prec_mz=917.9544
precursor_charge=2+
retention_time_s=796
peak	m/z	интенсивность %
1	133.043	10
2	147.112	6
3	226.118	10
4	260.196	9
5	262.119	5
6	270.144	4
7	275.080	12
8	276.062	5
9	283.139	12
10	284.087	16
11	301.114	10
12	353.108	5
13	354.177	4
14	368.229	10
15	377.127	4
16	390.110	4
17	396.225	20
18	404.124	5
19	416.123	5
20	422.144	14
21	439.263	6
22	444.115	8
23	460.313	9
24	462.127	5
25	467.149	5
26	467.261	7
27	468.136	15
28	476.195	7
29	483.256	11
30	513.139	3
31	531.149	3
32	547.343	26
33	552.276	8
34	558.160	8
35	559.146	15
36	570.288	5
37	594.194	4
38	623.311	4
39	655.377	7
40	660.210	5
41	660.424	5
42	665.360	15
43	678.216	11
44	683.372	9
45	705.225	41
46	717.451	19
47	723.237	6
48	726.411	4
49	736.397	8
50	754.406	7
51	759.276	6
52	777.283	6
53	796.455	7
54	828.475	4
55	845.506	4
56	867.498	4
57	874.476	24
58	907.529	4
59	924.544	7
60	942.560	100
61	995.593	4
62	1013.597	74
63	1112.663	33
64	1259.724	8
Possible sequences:
1) EGDC(cam)NFVAPQGISSIIK 99%
Modified residues: carbamidomethylation on C4
Molecular formula: C79H127N21O27S
Monoisotopic mass: 1833.8931 Da
Error: +0.6 ppm
Bond coverage: 12 of 16
Observed mass: 1833.894 Da
Fragment assignments:
m/z 147.112: y1
m/z 260.196: y2
m/z 460.313: y4
m/z 547.343: y5
m/z 660.424: y6
m/z 717.451: y7
m/z 845.506: y8
m/z 942.560: y9
m/z 1013.597: y10
m/z 1112.663: y11
m/z 1259.724: y12
m/z 462.127: b4
m/z 723.237: b6
m/z 828.475: y8-NH3
m/z 924.544: y9-H2O
m/z 995.593: y10-H2O
m/z 284.087: b3-H2O
m/z 444.115: b4-H2O
m/z 558.160: b5-H2O
m/z 559.146: b5-NH3
m/z 705.225: b6-H2O
m/z 226.118: int PQ
m/z 262.119: int NF
m/z 275.080: int C(cam)N
m/z 276.062: int DC(cam)
m/z 283.139: int PQG
m/z 354.177: int APQG
m/z 390.110: int DC(cam)N
m/z 396.225: int VAPQ
m/z 483.256: int PQGIS
m/z 570.288: int PQGISS
m/z 133.043: imm. C(cam)

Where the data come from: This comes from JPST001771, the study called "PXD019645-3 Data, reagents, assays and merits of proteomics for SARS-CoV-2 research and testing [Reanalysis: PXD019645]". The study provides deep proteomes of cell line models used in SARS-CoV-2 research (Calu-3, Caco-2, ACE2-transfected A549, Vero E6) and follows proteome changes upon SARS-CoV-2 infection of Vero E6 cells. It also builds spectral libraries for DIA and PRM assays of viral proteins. Sample details: material: cells. The digestion used trypsin. MS instrument: Orbitrap Fusion Lumos.